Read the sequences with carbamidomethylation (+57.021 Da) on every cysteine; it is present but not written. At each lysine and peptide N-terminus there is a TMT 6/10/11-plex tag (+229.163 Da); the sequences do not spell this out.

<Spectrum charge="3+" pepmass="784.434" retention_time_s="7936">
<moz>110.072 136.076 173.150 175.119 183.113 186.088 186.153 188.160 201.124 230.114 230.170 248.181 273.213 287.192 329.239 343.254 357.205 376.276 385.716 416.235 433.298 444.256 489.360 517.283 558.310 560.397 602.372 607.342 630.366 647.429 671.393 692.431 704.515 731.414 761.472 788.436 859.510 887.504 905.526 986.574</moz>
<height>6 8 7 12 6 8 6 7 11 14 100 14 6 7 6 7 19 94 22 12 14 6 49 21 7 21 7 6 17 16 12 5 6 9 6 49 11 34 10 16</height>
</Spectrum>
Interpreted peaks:
mz,ion
230.170,intact tag
376.276,y1
489.360,y2
788.436,b6
887.504,b7
560.397,y3
517.283,b3
630.366,b4
986.574,b8
647.429,y4
230.114,int TQ
416.235,b2
201.124,int VT
859.510,a7
905.526,y7
731.414,b5
186.088,int QG
602.372,a4
287.192,b1
183.113,int VT-H2O
761.472,y5
Leading candidate: GETLTGVVTQGSSGSNSALK
Match confidence: 99%
Mods: only the fixed ones
Chemical formula: C93[13C]8H173N25[15N]2O36
Monoisotopic mass: 2350.2746 Da
Explained intensity: 75%
Cleavages seen: 14 of 19
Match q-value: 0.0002
Measured neutral mass: 2350.280 Da
Order not fixed by the main ion series: T9-S13, G14-S15

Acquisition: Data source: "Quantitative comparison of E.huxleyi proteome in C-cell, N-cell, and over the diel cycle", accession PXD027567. This one is from Emiliania huxleyi. The digesting enzyme was trypsin. Spectra from Q Exactive HF, fragmentation method HCD.